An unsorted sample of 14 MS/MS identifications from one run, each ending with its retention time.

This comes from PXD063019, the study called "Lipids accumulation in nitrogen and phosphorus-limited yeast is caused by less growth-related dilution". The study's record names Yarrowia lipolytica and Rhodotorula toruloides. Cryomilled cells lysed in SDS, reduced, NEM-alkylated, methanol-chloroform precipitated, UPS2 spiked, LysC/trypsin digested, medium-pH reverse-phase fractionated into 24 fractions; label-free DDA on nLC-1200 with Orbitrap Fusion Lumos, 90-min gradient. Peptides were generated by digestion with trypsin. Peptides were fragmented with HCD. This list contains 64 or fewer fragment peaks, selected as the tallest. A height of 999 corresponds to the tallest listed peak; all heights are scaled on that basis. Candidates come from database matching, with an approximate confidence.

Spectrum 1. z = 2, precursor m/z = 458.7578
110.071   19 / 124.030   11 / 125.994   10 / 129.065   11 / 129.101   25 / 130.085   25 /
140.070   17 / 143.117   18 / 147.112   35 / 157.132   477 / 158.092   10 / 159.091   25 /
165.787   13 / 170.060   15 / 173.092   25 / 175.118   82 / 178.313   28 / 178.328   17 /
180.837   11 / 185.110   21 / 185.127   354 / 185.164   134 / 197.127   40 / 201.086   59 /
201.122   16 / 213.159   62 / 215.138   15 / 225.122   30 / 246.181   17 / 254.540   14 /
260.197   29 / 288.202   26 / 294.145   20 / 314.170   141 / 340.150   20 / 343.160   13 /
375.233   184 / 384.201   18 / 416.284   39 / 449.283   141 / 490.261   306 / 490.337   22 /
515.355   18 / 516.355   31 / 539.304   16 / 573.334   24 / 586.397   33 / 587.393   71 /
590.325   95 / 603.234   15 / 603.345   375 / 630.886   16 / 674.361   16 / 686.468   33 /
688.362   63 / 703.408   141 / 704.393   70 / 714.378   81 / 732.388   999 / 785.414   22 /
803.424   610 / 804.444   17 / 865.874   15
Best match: LAELDSLR
Confidence: 0.99
Ion assignments:
175.118 → y(1)
288.202 → y(2)
375.233 → y(3)
490.261 → y(4)
603.345 → y(5)
732.388 → y(6)
803.424 → y(7)
185.127 → b(2)
314.170 → b(3)
158.092 → y(1)-NH3
714.378 → y(6)-H2O
785.414 → y(7)-H2O
157.132 → a(2)
173.092 → internal AE-CO
201.086 → internal AE
201.122 → internal SL
RT (min): 47.3

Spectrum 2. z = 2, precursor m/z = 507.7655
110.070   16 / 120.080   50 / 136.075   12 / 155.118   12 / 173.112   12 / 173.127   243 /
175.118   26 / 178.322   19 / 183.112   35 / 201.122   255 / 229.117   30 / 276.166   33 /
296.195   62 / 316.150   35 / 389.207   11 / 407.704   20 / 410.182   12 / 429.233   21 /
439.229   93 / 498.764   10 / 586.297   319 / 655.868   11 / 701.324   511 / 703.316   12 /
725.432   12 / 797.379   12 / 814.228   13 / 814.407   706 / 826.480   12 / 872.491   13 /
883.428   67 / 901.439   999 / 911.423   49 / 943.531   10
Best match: ISLDFYTR
Confidence: 0.99
Ion assignments:
175.118 → y(1)
276.166 → y(2)
439.229 → y(3)
586.297 → y(4)
701.324 → y(5)
814.407 → y(6)
407.704 → y(6)^2
901.439 → y(7)
201.122 → b(2)
429.233 → b(4)
797.379 → y(6)-NH3
883.428 → y(7)-H2O
183.112 → b(2)-H2O
296.195 → b(3)-H2O
173.127 → a(2)
498.764 → precursor-H2O^2
229.117 → internal LD
316.150 → internal SLD
120.080 → Imm-F
136.075 → Imm-Y
RT (min): 62.6

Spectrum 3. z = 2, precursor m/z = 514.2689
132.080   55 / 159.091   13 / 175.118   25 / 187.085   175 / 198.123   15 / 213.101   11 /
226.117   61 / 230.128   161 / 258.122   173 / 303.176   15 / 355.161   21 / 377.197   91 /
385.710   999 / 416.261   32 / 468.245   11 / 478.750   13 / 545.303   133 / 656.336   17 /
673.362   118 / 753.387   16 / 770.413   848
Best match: AWPQEIQR
Confidence: 0.99
Ion assignments:
175.118 → y(1)
303.176 → y(2)
416.261 → y(3)
545.303 → y(4)
673.362 → y(5)
770.413 → y(6)
385.710 → y(6)^2
478.750 → y(7)^2
258.122 → b(2)
656.336 → y(5)-NH3
753.387 → y(6)-NH3
377.197 → y(6)-NH3^2
230.128 → a(2)
198.123 → internal PQ-CO
226.117 → internal PQ
355.161 → internal PQE
468.245 → internal PQEI
159.091 → Imm-W
RT (min): 39.1

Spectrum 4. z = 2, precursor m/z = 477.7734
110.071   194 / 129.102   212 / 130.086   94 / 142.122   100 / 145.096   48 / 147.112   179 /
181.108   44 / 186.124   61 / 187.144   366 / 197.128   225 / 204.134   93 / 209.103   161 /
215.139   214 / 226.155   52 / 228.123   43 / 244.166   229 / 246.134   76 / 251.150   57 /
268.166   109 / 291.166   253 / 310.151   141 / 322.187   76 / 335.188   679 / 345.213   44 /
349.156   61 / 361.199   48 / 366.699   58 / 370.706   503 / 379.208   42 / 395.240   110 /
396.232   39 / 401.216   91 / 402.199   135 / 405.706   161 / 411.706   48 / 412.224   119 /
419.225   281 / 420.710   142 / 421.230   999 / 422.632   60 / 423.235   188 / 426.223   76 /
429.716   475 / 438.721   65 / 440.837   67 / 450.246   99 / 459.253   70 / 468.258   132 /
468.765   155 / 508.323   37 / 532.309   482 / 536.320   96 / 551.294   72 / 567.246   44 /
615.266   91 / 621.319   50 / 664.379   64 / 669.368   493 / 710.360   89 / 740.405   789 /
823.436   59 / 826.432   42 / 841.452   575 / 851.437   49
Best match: ITAHIQSGK
Confidence: 0.99
Ion assignments:
147.112 → y(1)
204.134 → y(2)
291.166 → y(3)
419.225 → y(4)
532.309 → y(5)
669.368 → y(6)
335.188 → y(6)^2
740.405 → y(7)
370.706 → y(7)^2
841.452 → y(8)
421.230 → y(8)^2
215.139 → b(2)
423.235 → b(4)
536.320 → b(5)
664.379 → b(6)
129.102 → y(1)-H2O
130.086 → y(1)-NH3
186.124 → y(2)-H2O
401.216 → y(4)-H2O
402.199 → y(4)-NH3
823.436 → y(8)-H2O
412.224 → y(8)-H2O^2
197.128 → b(2)-H2O
268.166 → b(3)-H2O
187.144 → a(2)
395.240 → a(4)
508.323 → a(5)
468.765 → precursor-H2O^2
181.108 → internal AH-CO
209.103 → internal AH
251.150 → internal HI
310.151 → internal TAH
322.187 → internal AHI
379.208 → internal HIQ
450.246 → internal AHIQ
110.071 → Imm-H
RT (min): 17.2

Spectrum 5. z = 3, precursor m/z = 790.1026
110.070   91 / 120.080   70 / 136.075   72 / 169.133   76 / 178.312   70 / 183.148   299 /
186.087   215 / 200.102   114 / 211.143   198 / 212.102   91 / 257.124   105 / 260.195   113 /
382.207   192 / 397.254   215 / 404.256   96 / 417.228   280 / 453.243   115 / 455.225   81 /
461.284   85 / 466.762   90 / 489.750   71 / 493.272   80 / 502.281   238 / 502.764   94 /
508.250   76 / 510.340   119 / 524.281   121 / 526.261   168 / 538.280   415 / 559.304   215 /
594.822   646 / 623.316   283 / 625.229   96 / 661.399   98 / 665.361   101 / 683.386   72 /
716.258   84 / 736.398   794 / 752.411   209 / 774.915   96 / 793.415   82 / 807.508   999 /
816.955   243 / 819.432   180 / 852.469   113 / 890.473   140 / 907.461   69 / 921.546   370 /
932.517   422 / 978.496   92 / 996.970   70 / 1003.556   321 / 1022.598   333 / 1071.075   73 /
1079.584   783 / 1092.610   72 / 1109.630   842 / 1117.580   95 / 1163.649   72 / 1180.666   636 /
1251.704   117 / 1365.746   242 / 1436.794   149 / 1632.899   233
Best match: LPPNATAAPVANAASTNPSLLHLK
Confidence: 0.95
Ion assignments:
260.195 → y(2)
397.254 → y(3)
510.340 → y(4)
807.508 → y(7)
404.256 → y(7)^2
921.546 → y(8)
461.284 → y(8)^2
1022.598 → y(9)
1109.630 → y(10)
1180.666 → y(11)
1251.704 → y(12)
1365.746 → y(13)
1436.794 → y(14)
1632.899 → y(16)
816.955 → y(16)^2
852.469 → y(17)^2
1079.584 → y(22)^2
752.411 → y(23)^3
211.143 → b(2)
493.272 → b(5)
665.361 → b(7)
736.398 → b(8)
932.517 → b(10)
1003.556 → b(11)
1092.610 → y(10)-NH3
1163.649 → y(11)-NH3
1071.075 → y(22)-NH3^2
183.148 → a(2)
186.087 → internal NA
212.102 → internal PN
257.124 → internal ANA
382.207 → internal PVAN
453.243 → internal PVANA
455.225 → internal PNATA
524.281 → internal PVANAA
526.261 → internal PNATAA
661.399 → internal PSLLHL
110.070 → Imm-H
RT (min): 61.9

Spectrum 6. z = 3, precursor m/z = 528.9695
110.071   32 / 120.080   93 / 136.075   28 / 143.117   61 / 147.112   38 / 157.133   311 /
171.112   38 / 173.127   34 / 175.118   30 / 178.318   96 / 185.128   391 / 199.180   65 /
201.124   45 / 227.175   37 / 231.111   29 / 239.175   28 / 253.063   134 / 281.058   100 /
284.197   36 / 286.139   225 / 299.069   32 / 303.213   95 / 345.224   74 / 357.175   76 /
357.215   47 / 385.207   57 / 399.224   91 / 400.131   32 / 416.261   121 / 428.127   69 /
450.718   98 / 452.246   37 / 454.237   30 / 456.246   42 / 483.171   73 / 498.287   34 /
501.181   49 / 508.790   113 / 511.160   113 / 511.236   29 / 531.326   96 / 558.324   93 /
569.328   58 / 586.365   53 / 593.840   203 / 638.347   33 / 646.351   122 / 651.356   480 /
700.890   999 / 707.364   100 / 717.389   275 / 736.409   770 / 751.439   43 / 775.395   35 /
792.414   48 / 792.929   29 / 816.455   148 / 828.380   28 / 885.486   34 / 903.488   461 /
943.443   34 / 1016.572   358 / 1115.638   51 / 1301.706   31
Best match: IAVDAVLSVADLDRK
Confidence: 0.99
Ion assignments:
147.112 → y(1)
303.213 → y(2)
531.326 → y(4)
646.351 → y(5)
717.389 → y(6)
816.455 → y(7)
903.488 → y(8)
452.246 → y(8)^2
1016.572 → y(9)
508.790 → y(9)^2
1115.638 → y(10)
558.324 → y(10)^2
593.840 → y(11)^2
1301.706 → y(12)
651.356 → y(12)^2
700.890 → y(13)^2
736.409 → y(14)^2
185.128 → b(2)
284.197 → b(3)
399.224 → b(4)
569.328 → b(6)
885.486 → y(8)-H2O
751.439 → b(8)-H2O
157.133 → a(2)
143.117 → internal AV-CO
171.112 → internal AV
173.127 → internal LS-CO
201.124 → internal LS
286.139 → internal AVD
357.175 → internal AVDA
385.207 → internal VDAV
RT (min): 75.1

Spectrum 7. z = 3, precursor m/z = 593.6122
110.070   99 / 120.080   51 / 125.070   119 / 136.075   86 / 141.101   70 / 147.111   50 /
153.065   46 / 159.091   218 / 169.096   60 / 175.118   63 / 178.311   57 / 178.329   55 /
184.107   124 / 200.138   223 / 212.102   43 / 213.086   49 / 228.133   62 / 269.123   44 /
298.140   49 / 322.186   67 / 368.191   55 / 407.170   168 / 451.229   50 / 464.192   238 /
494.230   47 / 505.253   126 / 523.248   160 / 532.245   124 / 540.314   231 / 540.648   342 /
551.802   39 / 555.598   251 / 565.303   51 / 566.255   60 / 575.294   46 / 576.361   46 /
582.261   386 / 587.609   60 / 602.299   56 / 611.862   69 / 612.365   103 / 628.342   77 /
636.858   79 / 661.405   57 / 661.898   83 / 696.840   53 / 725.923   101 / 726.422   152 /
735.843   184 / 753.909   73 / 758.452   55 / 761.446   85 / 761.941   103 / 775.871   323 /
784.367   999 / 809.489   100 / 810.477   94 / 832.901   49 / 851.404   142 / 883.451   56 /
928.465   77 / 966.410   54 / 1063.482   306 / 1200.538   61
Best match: NPPGNVHPDWVDEFR
Confidence: 0.99
Ion assignments:
175.118 → y(1)
322.186 → y(2)
451.229 → y(3)
566.255 → y(4)
851.404 → y(6)
1063.482 → y(8)
532.245 → y(8)^2
1200.538 → y(9)
735.843 → y(12)^2
784.367 → y(13)^2
523.248 → y(13)^3
832.901 → y(14)^2
555.598 → y(14)^3
212.102 → b(2)
184.107 → a(2)
587.609 → precursor-H2O^3
269.123 → internal PGN
368.191 → internal PGNV
505.253 → internal PGNVH
602.299 → internal PPGNVH
110.070 → Imm-H
120.080 → Imm-F
159.091 → Imm-W
RT (min): 58.6

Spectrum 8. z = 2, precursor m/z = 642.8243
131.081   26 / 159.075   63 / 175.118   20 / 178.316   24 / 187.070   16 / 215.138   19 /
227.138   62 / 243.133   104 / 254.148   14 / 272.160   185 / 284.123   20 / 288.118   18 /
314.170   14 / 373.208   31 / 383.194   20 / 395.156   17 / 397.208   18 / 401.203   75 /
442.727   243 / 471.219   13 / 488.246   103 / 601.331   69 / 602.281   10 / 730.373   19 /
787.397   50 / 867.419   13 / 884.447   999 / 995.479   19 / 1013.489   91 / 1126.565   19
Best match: SALEPGELPSER
Confidence: 0.99
Ion assignments:
175.118 → y(1)
488.246 → y(4)
601.331 → y(5)
730.373 → y(6)
787.397 → y(7)
884.447 → y(8)
442.727 → y(8)^2
1013.489 → y(9)
1126.565 → y(10)
159.075 → b(2)
272.160 → b(3)
401.203 → b(4)
471.219 → y(4)-NH3
867.419 → y(8)-NH3
995.479 → y(9)-H2O
254.148 → b(3)-H2O
383.194 → b(4)-H2O
131.081 → a(2)
373.208 → a(4)
187.070 → internal GE
215.138 → internal LE-CO
243.133 → internal LE
284.123 → internal EPG
314.170 → internal ALE
397.208 → internal LEPG
RT (min): 43.1

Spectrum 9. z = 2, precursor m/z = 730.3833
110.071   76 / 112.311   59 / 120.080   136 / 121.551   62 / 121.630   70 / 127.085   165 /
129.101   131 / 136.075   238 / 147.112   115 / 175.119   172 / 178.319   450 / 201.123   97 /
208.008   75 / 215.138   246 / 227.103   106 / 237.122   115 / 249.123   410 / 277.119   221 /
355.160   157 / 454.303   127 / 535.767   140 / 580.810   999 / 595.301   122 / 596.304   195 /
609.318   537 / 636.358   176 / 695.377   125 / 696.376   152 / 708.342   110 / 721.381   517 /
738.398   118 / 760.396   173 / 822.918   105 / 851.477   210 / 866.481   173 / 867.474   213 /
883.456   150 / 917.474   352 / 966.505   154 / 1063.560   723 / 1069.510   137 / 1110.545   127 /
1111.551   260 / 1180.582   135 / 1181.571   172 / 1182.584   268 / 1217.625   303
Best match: ELGPPDLC(+125.05)HIIK
Confidence: 0.99
Ion assignments:
147.112 → y(1)
738.398 → y(5)
851.477 → y(6)
966.505 → y(7)
1063.560 → y(8)
580.810 → y(9)^2
1217.625 → y(10)
609.318 → y(10)^2
129.101 → y(1)-H2O
215.138 → a(2)
721.381 → precursor-H2O^2
110.071 → Imm-H
RT (min): 76.0

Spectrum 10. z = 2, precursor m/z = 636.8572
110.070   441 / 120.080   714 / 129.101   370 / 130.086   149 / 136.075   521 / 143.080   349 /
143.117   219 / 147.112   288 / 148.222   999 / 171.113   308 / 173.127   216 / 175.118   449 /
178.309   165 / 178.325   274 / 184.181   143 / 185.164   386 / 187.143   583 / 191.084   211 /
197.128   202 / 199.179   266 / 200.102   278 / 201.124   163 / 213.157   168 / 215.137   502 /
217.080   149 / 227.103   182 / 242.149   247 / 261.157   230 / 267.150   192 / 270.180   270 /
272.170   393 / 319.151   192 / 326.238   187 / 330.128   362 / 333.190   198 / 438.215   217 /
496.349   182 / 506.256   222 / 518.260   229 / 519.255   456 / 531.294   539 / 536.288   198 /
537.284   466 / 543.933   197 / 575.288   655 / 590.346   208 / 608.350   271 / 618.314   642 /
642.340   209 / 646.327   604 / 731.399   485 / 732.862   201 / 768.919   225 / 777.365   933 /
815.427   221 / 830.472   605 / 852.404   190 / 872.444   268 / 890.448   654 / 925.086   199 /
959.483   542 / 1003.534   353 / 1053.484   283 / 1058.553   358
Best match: VAVLLMAGGQGTR
Confidence: 0.99
Ion assignments:
175.118 → y(1)
333.190 → y(3)
518.260 → y(5)
575.288 → y(6)
646.327 → y(7)
777.365 → y(8)
890.448 → y(9)
1003.534 → y(10)
171.113 → b(2)
270.180 → b(3)
496.349 → b(5)
872.444 → y(9)-H2O
143.117 → a(2)
RT (min): 58.3

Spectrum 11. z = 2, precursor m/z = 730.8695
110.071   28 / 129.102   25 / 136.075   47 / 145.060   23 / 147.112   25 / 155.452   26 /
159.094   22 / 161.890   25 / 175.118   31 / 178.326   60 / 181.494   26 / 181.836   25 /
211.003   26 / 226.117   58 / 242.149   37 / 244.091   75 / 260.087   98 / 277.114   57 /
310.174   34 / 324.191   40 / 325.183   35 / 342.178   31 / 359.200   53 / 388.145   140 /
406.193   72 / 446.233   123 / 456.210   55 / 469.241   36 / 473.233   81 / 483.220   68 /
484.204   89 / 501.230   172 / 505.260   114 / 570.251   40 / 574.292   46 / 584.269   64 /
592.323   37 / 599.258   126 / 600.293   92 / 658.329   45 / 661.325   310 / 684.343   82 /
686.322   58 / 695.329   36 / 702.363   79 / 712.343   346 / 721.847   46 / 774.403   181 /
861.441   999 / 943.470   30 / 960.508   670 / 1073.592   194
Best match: SGDQLVSLSQSPSR
Confidence: 0.99
Ion assignments:
175.118 → y(1)
359.200 → y(3)
446.233 → y(4)
574.292 → y(5)
661.325 → y(6)
774.403 → y(7)
861.441 → y(8)
960.508 → y(9)
1073.592 → y(10)
145.060 → b(2)
260.087 → b(3)
388.145 → b(4)
501.230 → b(5)
600.293 → b(6)
342.178 → y(3)-NH3
592.323 → y(11)-H2O^2
483.220 → b(5)-H2O
484.204 → b(5)-NH3
473.233 → a(5)
242.149 → internal QL
244.091 → internal DQ
RT (min): 44.5

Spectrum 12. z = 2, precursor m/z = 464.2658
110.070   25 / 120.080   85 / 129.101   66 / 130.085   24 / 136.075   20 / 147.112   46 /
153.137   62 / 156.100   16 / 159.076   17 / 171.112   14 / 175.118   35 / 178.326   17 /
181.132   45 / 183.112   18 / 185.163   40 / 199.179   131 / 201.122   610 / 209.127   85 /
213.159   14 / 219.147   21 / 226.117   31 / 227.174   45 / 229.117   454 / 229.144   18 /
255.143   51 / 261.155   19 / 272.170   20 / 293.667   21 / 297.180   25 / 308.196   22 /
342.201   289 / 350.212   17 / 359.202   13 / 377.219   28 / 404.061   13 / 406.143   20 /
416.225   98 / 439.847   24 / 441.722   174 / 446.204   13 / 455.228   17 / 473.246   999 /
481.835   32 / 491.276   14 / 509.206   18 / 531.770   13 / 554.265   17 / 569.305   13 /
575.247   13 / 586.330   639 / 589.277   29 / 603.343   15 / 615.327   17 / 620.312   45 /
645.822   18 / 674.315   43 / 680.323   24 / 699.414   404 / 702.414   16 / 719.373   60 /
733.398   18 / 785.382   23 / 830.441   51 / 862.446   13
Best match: DILIGGSPR
Confidence: 0.99
Ion assignments:
175.118 → y(1)
272.170 → y(2)
359.202 → y(3)
416.225 → y(4)
473.246 → y(5)
586.330 → y(6)
293.667 → y(6)^2
699.414 → y(7)
350.212 → y(7)^2
229.117 → b(2)
342.201 → b(3)
255.143 → y(2)-NH3
455.228 → y(5)-H2O
569.305 → y(6)-NH3
201.122 → a(2)
171.112 → internal IG
199.179 → internal IL-CO
227.174 → internal IL
RT (min): 46.1

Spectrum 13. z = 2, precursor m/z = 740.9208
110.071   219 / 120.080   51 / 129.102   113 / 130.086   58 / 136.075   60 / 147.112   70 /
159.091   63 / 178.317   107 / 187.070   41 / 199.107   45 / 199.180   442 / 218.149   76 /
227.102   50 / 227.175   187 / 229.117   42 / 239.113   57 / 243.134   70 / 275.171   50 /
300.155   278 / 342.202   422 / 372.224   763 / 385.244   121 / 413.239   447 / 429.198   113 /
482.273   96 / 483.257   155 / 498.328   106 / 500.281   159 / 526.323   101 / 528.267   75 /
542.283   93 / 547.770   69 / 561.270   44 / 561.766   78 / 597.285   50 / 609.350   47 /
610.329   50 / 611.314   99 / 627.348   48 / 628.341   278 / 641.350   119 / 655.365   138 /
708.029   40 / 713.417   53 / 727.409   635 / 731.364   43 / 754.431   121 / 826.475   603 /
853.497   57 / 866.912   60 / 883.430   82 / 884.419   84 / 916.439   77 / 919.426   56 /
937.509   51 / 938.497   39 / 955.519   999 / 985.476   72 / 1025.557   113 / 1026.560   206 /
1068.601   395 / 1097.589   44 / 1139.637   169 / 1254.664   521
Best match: LLDALEVVQQPGAK
Confidence: 0.99
Ion assignments:
147.112 → y(1)
218.149 → y(2)
275.171 → y(3)
372.224 → y(4)
500.281 → y(5)
628.341 → y(6)
727.409 → y(7)
826.475 → y(8)
955.519 → y(9)
1068.601 → y(10)
1139.637 → y(11)
1254.664 → y(12)
227.175 → b(2)
342.202 → b(3)
413.239 → b(4)
526.323 → b(5)
655.365 → b(6)
754.431 → b(7)
853.497 → b(8)
129.102 → y(1)-H2O
130.086 → y(1)-NH3
483.257 → y(5)-NH3
611.314 → y(6)-NH3
937.509 → y(9)-H2O
938.497 → y(9)-NH3
199.180 → a(2)
385.244 → a(4)
498.328 → a(5)
187.070 → internal DA
229.117 → internal LD
243.134 → internal LE
300.155 → internal LDA
429.198 → internal DALE
RT (min): 68.0

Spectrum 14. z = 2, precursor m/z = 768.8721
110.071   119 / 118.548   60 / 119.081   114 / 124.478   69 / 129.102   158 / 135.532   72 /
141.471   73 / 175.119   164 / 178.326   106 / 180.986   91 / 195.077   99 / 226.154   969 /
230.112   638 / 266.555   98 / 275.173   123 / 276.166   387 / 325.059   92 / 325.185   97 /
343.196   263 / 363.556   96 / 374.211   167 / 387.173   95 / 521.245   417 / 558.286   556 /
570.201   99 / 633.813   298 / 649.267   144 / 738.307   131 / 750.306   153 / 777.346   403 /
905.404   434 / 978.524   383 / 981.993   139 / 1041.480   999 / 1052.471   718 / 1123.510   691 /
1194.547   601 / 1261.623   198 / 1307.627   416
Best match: TQLAAFQGSSGDAQR
Confidence: 0.99
Ion assignments:
175.119 → y(1)
374.211 → y(3)
777.346 → y(8)
905.404 → y(9)
1052.471 → y(10)
1123.510 → y(11)
1194.547 → y(12)
1307.627 → y(13)
230.112 → b(2)
343.196 → b(3)
325.185 → b(3)-H2O
RT (min): 37.6